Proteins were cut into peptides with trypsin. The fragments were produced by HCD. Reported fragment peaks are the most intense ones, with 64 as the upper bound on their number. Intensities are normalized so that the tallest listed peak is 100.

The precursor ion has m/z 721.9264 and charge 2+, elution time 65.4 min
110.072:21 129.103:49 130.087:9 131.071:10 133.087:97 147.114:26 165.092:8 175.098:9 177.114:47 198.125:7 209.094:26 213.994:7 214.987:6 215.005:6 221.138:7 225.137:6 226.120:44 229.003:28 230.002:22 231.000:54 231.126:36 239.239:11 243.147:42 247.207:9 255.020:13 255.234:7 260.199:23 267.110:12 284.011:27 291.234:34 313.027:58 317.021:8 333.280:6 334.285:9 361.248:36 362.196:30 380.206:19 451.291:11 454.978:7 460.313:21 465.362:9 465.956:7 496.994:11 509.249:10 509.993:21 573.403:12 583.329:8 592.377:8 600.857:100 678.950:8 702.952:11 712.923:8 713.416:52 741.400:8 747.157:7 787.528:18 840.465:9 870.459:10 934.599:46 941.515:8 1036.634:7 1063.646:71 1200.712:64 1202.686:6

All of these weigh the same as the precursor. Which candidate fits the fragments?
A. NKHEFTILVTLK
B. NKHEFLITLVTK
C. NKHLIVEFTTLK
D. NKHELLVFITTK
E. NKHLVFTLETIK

A fits best. A count of matched b and y ions gives 14 for A, 10 for B, 8 for C, 8 for D and 9 for E.

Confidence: almost certain
Ions assigned:
- immonium H, 110.072
- y1-H2O, 129.103
- y1-NH3, 130.087
- y1, 147.114
- b2-H2O, 225.137
- b2-NH3, 226.120
- b2, 243.147
- y2, 260.199
- internal-HE, 267.110
- y3, 361.248
- b3-H2O, 362.196
- b3, 380.206
- y4, 460.313
- b4, 509.249
- y5, 573.403
- b10-H2O^2+, 583.329
- y10^2+, 600.857
- precursor-H2O^2+, 712.923
- precursor-NH3^2+, 713.416
- y7, 787.528
- b7, 870.459
- y8, 934.599
- y9, 1063.646
- y10, 1200.712